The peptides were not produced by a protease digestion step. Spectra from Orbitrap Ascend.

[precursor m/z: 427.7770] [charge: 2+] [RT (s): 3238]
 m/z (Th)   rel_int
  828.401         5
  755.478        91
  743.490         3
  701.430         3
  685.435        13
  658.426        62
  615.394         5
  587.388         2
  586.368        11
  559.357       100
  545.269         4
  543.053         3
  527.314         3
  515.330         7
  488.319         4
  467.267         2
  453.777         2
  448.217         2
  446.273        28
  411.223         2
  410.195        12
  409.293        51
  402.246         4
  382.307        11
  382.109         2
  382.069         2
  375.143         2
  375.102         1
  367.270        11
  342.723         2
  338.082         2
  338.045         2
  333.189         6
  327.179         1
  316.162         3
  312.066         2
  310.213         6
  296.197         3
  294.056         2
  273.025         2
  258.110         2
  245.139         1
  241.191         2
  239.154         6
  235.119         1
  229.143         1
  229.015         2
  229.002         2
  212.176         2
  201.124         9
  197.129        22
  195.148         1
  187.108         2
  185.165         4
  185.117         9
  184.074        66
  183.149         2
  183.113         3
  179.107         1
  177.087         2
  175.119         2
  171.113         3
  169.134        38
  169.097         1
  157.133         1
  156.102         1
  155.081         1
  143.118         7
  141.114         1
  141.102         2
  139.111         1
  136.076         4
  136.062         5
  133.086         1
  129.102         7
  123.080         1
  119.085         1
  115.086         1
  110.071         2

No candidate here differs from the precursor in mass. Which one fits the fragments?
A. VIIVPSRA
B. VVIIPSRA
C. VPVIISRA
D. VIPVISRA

C, that is, VPVIISRA.

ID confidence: firm
Identified fragments: y_3 (333.189), y_4 (446.273), y_5 (559.357), y_6 (658.426), y_7 (755.478), b_2 (197.129), b_3 (296.197), y_3-17 (316.162), a_2 (169.134), IS-18 internal (183.113), IS internal (201.124), PVI internal (310.213)
Probably mixed in: AVVALAVGR, 2+, precursor 428.27. Ions: b_2 (171.113), y_1 (175.119), y_4 (402.246), y_5 (515.330), y_6 (586.368), y_7 (685.435)